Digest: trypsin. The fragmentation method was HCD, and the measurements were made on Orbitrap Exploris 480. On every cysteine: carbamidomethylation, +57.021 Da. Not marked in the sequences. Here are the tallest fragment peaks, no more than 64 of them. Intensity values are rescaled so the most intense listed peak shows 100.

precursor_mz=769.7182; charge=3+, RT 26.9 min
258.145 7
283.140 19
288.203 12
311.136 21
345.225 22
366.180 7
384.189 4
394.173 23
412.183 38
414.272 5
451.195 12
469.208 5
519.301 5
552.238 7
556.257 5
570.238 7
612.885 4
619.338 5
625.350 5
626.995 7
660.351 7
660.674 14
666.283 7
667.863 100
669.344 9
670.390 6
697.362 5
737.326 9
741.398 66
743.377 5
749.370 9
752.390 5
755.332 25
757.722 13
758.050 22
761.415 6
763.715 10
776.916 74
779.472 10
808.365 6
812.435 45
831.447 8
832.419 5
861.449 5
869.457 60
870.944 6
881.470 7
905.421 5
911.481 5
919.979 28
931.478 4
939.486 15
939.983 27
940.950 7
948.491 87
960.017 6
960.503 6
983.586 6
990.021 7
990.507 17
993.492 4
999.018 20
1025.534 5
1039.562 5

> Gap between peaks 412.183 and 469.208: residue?
They sit 57.025 apart, and that matches glycine (G) (residue mass 57.021).

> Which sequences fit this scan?
(pyro)-QAGATGTNAAFPAERPNPLDAVR
Confidence: 0.99

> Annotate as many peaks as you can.
283.140 a4, 311.136 b4, 345.225 y3, 384.189 a5, 394.173 b5-H2O, 412.183 b5, 451.195 b6-H2O, 469.208 b6, 519.301 y9++, 552.238 b7-H2O, 619.338 y11++, 666.283 b8-H2O, 667.863 y12++, 670.390 y6, 737.326 b9-H2O, 741.398 y13++, 755.332 b9, 763.715 prec-H2O+++, 776.916 y14++, 808.365 b10-H2O, 812.435 y15++, 869.457 y16++, 919.979 y17++, 939.486 y18-H2O++, 939.983 y18-NH3++, 948.491 y18++, 990.507 y19-NH3++, 999.018 y19++, 1025.534 y20-H2O++

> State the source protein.
DUF1521 domain-containing protein (MXAN_2458, Q1D9J5), residues 72 to 94.

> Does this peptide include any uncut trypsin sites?
Zero.

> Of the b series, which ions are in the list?
b4, b5, b6 and b9.

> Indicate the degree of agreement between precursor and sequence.
The m/z should be 769.7207 in theory, so the error is -3.3 ppm.